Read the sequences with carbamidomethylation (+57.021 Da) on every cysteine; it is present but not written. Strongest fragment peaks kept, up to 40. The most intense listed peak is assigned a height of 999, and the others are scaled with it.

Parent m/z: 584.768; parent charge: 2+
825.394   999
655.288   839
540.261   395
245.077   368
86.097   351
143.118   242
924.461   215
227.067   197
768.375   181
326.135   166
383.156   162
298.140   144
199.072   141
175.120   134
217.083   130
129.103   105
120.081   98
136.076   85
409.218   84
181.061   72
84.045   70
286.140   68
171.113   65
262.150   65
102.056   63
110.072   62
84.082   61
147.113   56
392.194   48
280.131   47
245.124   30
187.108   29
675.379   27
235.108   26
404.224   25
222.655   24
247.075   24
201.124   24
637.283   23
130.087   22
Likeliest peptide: EDVGIDMFSR
Probability correct: 0.99
Mods: none; Molecular formula: C49H77N13O18S; Backbone bonds with an ion: 8 of 9; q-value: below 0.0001; Protein: Eukaryotic translation initiation factor 3 subunit K (BJF96_g4982, A0A2J8DLB2); Location: 212-221; Species: Verticillium dahliae; Precursor neutral mass: 1167.521 Da; Order taken from the database: E1-D2
Assignments: 175.120 y1 | 262.150 y2 | 409.218 y3 | 540.261 y4 | 655.288 y5 | 768.375 y6 | 825.394 y7 | 924.461 y8 | 245.077 b2 | 245.124 y2-NH3 | 392.194 y3-NH3 | 637.283 y5-H2O | 227.067 b2-H2O | 326.135 b3-H2O | 383.156 b4-H2O | 102.056 a1 | 217.083 a2 | 143.118 int GI-CO | 171.113 int GI | 235.108 int FS | 247.075 int DM | 286.140 int GID | 84.045 Imm-E-H2O | 86.097 Imm-L/I | 120.081 Imm-F

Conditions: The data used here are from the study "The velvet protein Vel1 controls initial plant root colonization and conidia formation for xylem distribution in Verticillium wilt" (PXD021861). Sample organism: Verticillium dahliae JR2. Conditions of this sample: strain: JR2; material: mycelium; medium: potato dextrose medium; time: 72 h growth; extract: GFP-Trap affinity pull-down. Digest: trypsin. What were the spectra measured on? Q Exactive HF. Where isotope peaks gave a fragment's charge, it was converted to its singly charged m/z.